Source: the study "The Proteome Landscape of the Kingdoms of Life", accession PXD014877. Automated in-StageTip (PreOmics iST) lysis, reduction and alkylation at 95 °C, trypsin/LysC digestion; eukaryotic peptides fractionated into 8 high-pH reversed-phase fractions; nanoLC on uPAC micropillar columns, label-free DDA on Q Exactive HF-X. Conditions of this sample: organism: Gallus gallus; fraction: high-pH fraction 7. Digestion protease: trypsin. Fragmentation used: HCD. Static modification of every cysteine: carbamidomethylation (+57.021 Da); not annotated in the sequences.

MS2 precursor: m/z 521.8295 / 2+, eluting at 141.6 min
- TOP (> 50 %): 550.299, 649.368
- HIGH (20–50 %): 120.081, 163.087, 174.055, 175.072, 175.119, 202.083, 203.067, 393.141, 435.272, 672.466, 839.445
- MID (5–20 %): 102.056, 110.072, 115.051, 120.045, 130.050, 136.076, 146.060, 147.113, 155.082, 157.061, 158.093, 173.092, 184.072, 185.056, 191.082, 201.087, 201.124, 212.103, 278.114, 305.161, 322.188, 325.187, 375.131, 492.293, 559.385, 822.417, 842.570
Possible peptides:
#1 AEAVLIVVTK	uncertain, 50%
#2 EAAVISVLIK	outside chance, 10%
#3 something else	uncertain, 40%
More than one sequence is compatible with the scan.
Annotation, taking the likeliest candidate:
672.466	y6
559.385	y5
842.570	y8
147.113	y1
102.056	imm E
173.092	a2
201.087	b2